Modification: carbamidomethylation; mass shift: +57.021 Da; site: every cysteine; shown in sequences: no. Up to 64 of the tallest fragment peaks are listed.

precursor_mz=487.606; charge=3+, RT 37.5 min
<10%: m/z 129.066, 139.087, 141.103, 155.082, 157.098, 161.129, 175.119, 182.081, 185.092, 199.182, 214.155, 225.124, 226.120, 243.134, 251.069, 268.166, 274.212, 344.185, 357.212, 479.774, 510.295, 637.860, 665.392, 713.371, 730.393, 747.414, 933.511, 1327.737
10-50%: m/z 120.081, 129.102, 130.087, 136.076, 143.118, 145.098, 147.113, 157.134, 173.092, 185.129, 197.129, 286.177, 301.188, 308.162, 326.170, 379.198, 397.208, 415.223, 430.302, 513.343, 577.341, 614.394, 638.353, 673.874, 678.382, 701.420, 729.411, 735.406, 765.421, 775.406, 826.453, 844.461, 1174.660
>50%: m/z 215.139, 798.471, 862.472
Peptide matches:
* EITALAPSTM(+15.99)K(+42.01)IK | 0.90
Elemental formula: C64H113N15O21S
Matched intensity: 54%
Bonds covered: 10 of 12
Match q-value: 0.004
Peak labels: 147.113 is y1 | 430.302 is y3 | 577.341 is y4 | 678.382 is y5 | 765.421 is y6 | 862.472 is y7 | 933.511 is y8 | 243.134 is b2 | 344.185 is b3 | 415.223 is b4 | 129.102 is y1-H2O | 130.087 is y1-NH3 | 513.343 is y4-CH4SO | 614.394 is y5-CH4SO | 701.420 is y6-CH4SO | 747.414 is y6-H2O | 798.471 is y7-CH4SO | 844.461 is y7-H2O | 225.124 is b2-H2O | 326.170 is b3-H2O | 397.208 is b4-H2O | 510.295 is b5-H2O | 215.139 is a2 | 268.166 is internal ITA-H2O | 286.177 is internal ITA | 357.212 is internal TALA | 143.118 is K(ac) immonium

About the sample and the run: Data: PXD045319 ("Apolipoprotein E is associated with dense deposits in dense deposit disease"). The sample was sourced from Homo sapiens. Sample details: material: laser-microdissected glomeruli (FFPE kidney biopsy). Protease for the digest: trypsin.